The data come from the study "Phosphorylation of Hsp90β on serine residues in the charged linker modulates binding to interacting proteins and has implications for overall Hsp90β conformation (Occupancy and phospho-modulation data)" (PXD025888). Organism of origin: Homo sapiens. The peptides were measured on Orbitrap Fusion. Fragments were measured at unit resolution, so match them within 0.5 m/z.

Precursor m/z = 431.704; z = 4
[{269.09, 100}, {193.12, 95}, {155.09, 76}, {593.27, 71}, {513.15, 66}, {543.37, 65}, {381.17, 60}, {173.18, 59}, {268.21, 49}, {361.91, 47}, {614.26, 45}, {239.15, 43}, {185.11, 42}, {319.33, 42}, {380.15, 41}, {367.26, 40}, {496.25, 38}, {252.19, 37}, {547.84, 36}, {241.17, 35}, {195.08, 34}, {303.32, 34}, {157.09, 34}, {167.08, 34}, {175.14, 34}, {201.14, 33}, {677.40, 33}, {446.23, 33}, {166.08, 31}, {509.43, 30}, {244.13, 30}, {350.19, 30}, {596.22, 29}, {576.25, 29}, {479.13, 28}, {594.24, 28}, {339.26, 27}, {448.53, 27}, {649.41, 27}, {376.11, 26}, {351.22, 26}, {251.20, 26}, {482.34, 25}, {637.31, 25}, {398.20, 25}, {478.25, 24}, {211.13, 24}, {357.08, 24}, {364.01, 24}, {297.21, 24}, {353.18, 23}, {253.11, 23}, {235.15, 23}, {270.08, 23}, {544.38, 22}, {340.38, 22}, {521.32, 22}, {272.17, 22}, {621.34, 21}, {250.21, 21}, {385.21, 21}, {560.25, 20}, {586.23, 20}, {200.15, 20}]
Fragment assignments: 155.09 y(1) | 241.17 a(2) | 250.21 y(2)-H2O | 268.21 y(2) | 269.09 b(2) | 376.11 b(6)²⁺ | 381.17 y(3) or y(6)²⁺ | 398.20 b(3) | 478.25 y(4)-H2O or y(8)-H2O²⁺ | 482.34 b(8)²⁺ | 496.25 y(4) | 513.15 b(4) | 586.23 a(5) | 596.22 b(5)-H2O | 614.26 b(5)
Matches: {"HMEDTHPDHQDILK[Label:13C(6)15N(2)]": "99%"}
Elemental formula: C66[13C]6H110N20[15N]2O25S | Theoretical neutral mass: 1722.7875 Da | Intensity explained: 28% | Protein match: Rho guanine nucleotide exchange factor 6 (ARHGEF6, Q15052) | Location: 393-406 | Protein's organism: Homo sapiens | Precursor neutral mass: 1722.787 Da | Residues whose order the peaks leave open: H1-M2, P7-D8, H9-Q10, D11-I12